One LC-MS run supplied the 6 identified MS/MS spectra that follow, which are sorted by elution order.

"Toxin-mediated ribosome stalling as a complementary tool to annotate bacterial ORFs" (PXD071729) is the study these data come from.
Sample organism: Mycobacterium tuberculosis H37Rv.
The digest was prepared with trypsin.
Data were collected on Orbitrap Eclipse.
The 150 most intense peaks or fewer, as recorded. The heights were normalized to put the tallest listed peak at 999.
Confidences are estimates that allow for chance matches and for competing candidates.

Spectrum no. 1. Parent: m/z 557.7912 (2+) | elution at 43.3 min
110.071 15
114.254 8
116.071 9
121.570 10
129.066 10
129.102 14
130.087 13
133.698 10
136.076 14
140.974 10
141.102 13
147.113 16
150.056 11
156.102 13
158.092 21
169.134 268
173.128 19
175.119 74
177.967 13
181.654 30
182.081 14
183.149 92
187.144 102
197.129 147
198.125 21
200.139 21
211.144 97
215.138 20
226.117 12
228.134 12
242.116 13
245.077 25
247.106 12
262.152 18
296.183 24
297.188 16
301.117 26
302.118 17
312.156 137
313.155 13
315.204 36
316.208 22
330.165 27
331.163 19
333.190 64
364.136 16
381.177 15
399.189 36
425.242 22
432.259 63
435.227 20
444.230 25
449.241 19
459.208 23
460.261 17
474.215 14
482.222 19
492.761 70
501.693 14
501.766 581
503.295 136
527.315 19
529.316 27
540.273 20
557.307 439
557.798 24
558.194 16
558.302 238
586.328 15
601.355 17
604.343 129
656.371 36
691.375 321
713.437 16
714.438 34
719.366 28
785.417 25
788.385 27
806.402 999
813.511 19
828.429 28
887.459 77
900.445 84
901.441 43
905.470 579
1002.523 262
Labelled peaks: y(1)-NH3+ (158.092), y(1)+ (175.119), a(2)+ (187.144), b(2)-H2O+ (197.129), b(2)+ (215.138), y(2)+ (262.152), b(3)-H2O+ (312.156), b(3)+ (330.165), b(4)+ (459.208), b(5)-H2O+ (540.273), y(6)+ (656.371), y(7)+ (785.417), y(8)+ (900.445), y(8)+ isotope (901.441)
Ranking:
1) TLDEVPPTSR (probable)
Calculated mass: 1113.5666 Da | Precursor error: +1.1 ppm | Stretches of unproven order: T1-L2, V5-T8

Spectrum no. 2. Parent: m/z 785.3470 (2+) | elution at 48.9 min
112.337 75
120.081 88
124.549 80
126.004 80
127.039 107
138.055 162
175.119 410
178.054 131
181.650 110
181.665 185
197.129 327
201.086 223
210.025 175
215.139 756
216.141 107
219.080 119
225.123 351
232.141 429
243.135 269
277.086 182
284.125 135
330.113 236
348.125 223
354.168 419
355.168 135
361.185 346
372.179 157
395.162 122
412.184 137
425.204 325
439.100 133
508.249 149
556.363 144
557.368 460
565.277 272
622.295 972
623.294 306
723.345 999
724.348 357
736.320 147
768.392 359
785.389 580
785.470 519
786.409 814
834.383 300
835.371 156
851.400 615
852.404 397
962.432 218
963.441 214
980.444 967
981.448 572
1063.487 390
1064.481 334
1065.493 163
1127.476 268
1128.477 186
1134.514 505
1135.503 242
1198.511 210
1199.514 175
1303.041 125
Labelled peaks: imm F (120.081), y(1)+ (175.119), internal-EA (201.086), a(2)+ (215.139), a(2)+ isotope (216.141), internal-AM(+15.99) (219.080), b(2)-H2O+ (225.123), y(2)+ (232.141), b(2)+ (243.135), internal-M(+15.99)E (277.086), internal-EAM(+15.99)-H2O (330.113), internal-EAM(+15.99) (348.125), b(3)-H2O+ (354.168), b(3)-H2O+ isotope (355.168), y(3)+ (361.185), b(3)+ (372.179), b(4)-H2O+ (425.204), y(4)+ (508.249), y(5)+ (565.277), y(6)+ (622.295), y(6)+ isotope (623.294), y(7)+ (723.345), y(7)+ isotope (724.348), y(8)-NH3+ (834.383), y(8)+ (851.400), y(8)+ isotope (852.404), y(9)-H2O+ (962.432), y(9)-H2O+ isotope (963.441), y(9)+ (980.444), y(9)+ isotope (981.448), y(10)-CH4SO+ (1063.487), y(10)+ (1127.476), y(10)+ isotope (1128.477), y(11)-CH4SO+ (1134.514), y(11)+ (1198.511), y(11)+ isotope (1199.514)
Ranking:
1) ELEAM(+15.99)EQTGGFEGR (confident)
Calculated mass: 1568.6777 Da | Precursor error: +1.1 ppm | Stretches of unproven order: E1-L2

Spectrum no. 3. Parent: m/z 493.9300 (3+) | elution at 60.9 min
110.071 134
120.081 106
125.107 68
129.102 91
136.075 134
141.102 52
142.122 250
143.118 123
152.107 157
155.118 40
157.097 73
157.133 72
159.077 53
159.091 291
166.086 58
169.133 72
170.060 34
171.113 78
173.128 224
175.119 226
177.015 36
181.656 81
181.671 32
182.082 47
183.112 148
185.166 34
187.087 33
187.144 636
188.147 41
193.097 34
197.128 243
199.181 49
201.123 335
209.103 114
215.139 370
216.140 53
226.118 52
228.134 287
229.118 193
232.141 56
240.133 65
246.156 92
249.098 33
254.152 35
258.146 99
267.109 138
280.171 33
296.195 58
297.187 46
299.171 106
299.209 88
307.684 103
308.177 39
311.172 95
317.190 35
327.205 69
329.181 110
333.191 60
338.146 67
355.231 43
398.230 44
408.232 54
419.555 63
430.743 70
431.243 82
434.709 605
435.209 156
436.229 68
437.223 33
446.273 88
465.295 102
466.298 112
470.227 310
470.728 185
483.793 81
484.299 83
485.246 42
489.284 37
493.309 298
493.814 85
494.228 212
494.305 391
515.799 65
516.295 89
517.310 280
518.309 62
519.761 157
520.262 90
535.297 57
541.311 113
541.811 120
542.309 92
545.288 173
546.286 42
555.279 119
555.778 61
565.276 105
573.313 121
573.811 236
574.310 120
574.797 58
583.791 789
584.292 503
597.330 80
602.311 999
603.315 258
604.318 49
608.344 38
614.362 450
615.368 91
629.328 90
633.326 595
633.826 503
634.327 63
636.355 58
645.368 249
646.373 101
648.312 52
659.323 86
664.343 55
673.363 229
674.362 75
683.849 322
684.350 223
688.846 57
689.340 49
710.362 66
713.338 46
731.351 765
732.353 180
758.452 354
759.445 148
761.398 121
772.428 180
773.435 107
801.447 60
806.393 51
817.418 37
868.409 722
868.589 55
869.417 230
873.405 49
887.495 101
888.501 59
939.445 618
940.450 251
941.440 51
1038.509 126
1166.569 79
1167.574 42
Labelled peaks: imm H (110.071), internal-VG-CO (129.102), internal-AV-CO (143.118), internal-VG (157.097), internal-AV (171.113), internal-TV-CO (173.128), y(1)+ (175.119), internal-TV-H2O (183.112), a(2)+ (187.144), a(2)+ isotope (188.147), b(2)-H2O+ (197.128), internal-TV (201.123), internal-AH (209.103), b(2)+ (215.139), b(2)+ isotope (216.140), internal-VGA (228.134), internal-TVG-H2O (240.133), y(2)+ (246.156), internal-HE-H2O (249.098), internal-TVG (258.146), internal-HE (267.109), b(3)-H2O+ (296.195), internal-GAVA (299.171), y(3)+ (317.190), internal-VGAV (327.205), internal-TVGA (329.181), internal-AHE (338.146), y(8)++ (434.709), y(8)++ isotope (435.209), y(9)++ (470.227), y(9)++ isotope (470.728), y(10)++ (519.761), y(10)++ isotope (520.262), y(5)+ (545.288), y(5)+ isotope (546.286), y(11)++ (555.279), y(11)++ isotope (555.778), y(12)++ (583.791), y(12)++ isotope (584.292), y(6)+ (602.311), y(6)+ isotope (603.315), y(6)+ 2nd isotope (604.318), y(13)++ (633.326), y(13)++ isotope (633.826), y(13)++ 2nd isotope (634.327), y(14)++ (683.849), y(14)++ isotope (684.350), y(7)-H2O+ (713.338), y(7)+ (731.351), y(7)+ isotope (732.353), y(8)+ (868.409), y(8)+ isotope (869.417), y(9)+ (939.445), y(9)+ isotope (940.450), y(10)+ (1038.509), y(12)+ (1166.569), y(12)+ isotope (1167.574)
Ranking:
1) LTVGAVAHEGPMAAR (confident)
Calculated mass: 1478.7664 Da | Precursor error: +1.2 ppm | Stretches of unproven order: P11-M12

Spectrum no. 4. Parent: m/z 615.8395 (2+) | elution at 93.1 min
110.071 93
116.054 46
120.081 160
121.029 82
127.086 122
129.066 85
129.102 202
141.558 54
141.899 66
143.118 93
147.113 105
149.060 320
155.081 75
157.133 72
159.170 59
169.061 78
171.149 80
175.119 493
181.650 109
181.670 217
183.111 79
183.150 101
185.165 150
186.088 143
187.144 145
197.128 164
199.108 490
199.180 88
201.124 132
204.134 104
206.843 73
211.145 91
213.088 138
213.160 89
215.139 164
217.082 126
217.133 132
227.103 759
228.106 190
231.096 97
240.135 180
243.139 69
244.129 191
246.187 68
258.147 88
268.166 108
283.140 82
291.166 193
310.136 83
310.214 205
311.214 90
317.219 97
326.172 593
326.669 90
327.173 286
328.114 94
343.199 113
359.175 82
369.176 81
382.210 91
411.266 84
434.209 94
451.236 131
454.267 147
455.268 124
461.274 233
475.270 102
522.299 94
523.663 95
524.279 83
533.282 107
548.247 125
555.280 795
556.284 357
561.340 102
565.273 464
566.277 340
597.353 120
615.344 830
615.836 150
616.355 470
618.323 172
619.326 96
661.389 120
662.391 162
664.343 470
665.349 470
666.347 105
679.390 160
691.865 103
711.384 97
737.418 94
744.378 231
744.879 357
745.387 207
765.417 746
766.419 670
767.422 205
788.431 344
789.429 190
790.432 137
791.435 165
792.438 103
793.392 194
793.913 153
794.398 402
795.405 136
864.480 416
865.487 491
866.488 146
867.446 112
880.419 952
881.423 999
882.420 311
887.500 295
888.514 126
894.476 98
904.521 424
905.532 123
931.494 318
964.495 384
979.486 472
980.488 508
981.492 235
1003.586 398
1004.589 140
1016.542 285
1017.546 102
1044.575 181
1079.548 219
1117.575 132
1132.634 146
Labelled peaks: y(1)-H2O+ (129.102), y(1)+ (147.113), a(2)+ (187.144), b(2)-H2O+ (197.128), b(2)+ (215.139), y(3)+ (317.219), b(3)-H2O+ (326.172), b(3)-H2O+ isotope (327.173), y(5)+ (618.323), y(5)+ isotope (619.326), y(7)+ (788.431), y(7)+ isotope (789.429), y(7)+ 2nd isotope (790.432), y(8)+ (887.500), y(9)+ (1016.542), y(9)+ isotope (1017.546)
Ranking:
1) LTEVGLWDAVK (probable)
Calculated mass: 1229.6656 Da | Precursor error: -0.9 ppm | Stretches of unproven order: L1-T2, G5-L6, W7-D8, A9-V10
Apparently also in the isolation window: KDPDVPLVVSEVNFER, 3+, precursor 614.99. Ions: y(1)+ (175.119), b(2)+ (244.129), b(5)+ (555.280), y(4)+ (565.273), y(5)+ (664.343), b(7)+ (765.417), b(8)+ (864.480), y(7)+ (880.419), y(8)+ (979.486)

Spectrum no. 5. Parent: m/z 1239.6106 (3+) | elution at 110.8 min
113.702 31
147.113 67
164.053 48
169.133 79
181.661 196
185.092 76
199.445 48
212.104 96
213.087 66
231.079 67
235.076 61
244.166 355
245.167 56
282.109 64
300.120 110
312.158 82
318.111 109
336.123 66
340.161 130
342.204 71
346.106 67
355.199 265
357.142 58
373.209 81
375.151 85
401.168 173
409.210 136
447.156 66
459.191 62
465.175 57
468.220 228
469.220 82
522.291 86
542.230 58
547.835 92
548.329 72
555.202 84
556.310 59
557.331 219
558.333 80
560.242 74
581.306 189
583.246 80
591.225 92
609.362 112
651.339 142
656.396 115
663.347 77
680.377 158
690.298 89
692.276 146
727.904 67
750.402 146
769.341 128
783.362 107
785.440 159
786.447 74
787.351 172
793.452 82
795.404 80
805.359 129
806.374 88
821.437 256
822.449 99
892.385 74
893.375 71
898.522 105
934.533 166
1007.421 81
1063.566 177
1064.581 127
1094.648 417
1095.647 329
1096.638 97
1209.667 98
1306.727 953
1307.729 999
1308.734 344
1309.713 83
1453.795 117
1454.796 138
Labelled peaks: y(1)+ (147.113), internal-DP-CO (185.092), internal-PN (212.104), internal-DP (213.087), internal-SM(+15.99) (235.076), y(2)+ (244.166), y(2)+ isotope (245.167), b(3)-H2O+ (300.120), internal-DPV (312.158), internal-SM(+15.99)T-H2O (318.111), internal-SM(+15.99)T (336.123), internal-PNQ (340.161), internal-VLE (342.204), y(3)-H2O+ (355.199), y(3)+ (373.209), internal-TTGD (375.151), b(4)-H2O+ (401.168), internal-PDPV (409.210), internal-PNQQ (468.220), internal-PNQQ isotope (469.220), internal-PDPVI (522.291), y(5)+ (557.331), y(5)+ isotope (558.333), internal-PNQQI (581.306), b(6)+ (591.225), internal-PVIEVA (609.362), internal-PDPVIE (651.339), y(6)+ (656.396), internal-PNQQIV (680.377), b(7)+ (692.276), y(7)+ (785.440), y(7)+ isotope (786.447), b(8)-H2O+ (787.351), b(8)+ (805.359), b(9)+ (892.385), y(8)+ (898.522), b(10)+ (1007.421), y(10)+ (1094.648), y(10)+ isotope (1095.647), y(11)+ (1209.667), y(12)+ (1306.727), y(12)+ isotope (1307.729), y(12)+ 2nd isotope (1308.734), y(13)+ (1453.795), y(13)+ isotope (1454.796)
Ranking:
1) DTTTGDTLSDPNQQIVLESM(+15.99)TFPDPVIEVAIEPK (probable)
Calculated mass: 3715.8026 Da | Precursor error: +2.0 ppm | Stretches of unproven order: D1-D6, P11-T21, P25-V26, A30-I31

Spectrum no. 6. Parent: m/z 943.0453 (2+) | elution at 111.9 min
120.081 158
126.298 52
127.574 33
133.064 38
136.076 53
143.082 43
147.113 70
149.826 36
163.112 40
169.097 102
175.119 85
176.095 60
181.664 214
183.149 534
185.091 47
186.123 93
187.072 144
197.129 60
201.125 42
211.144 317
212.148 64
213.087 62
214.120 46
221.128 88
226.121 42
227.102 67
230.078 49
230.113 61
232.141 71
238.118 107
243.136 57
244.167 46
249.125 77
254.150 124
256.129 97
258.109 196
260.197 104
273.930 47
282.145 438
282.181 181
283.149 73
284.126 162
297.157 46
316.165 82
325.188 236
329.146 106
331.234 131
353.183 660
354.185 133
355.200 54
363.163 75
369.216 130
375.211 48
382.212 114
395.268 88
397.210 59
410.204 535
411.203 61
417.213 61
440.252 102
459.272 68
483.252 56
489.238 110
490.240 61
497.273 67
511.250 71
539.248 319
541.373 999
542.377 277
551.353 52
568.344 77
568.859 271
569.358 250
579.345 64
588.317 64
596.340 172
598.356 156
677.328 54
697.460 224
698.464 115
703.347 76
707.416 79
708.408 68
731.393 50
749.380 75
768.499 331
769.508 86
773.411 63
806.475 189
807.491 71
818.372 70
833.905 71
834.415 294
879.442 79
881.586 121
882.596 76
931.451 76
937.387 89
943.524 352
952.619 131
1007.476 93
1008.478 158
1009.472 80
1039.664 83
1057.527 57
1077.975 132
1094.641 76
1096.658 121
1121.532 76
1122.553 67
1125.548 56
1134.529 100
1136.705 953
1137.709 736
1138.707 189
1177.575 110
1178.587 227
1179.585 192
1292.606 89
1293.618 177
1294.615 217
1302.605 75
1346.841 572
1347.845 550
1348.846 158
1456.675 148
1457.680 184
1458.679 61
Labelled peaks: internal-AA (143.082), y(1)+ (147.113), internal-PL-CO (183.149), internal-PS (185.091), internal-GE (187.072), internal-VP (197.129), internal-PL (211.144), internal-PL isotope (212.148), internal-EP (227.102), internal-PSA-H2O (238.118), a(3)+ (254.150), internal-PSA (256.129), internal-AGE (258.109), y(2)+ (260.197), b(3)+ (282.145), internal-PLA (282.181), b(3)+ isotope (283.149), internal-GEP (284.126), a(4)+ (325.188), internal-AAGE (329.146), y(3)+ (331.234), b(4)+ (353.183), b(4)+ isotope (354.185), internal-LPSA (369.216), a(5)+ (382.212), internal-PLAL (395.268), internal-GEPL (397.210), b(5)+ (410.204), internal-PSALA (440.252), internal-PSALAG (497.273), a(6)+ (511.250), b(6)+ (539.248), y(5)+ (541.373), y(5)+ isotope (542.377), y(12)++ (568.859), y(12)++ isotope (569.358), y(7)+ (697.460), y(7)+ isotope (698.464), b(8)+ (749.380), y(8)+ (768.499), y(8)+ isotope (769.508), y(9)+ (881.586), y(9)+ isotope (882.596), y(10)+ (952.619), y(11)+ (1039.664), y(12)+ (1136.705), y(12)+ isotope (1137.709), y(12)+ 2nd isotope (1138.707), y(14)+ (1346.841), y(14)+ isotope (1347.845), y(14)+ 2nd isotope (1348.846)
Ranking:
1) (-17.03)-QVAAGEPLPSALAGVPLALK (confident)
Calculated mass: 1884.0720 Da | Precursor error: +2.1 ppm | Stretches of unproven order: Q1-A3, P7-L8, G14-V15, P16-L17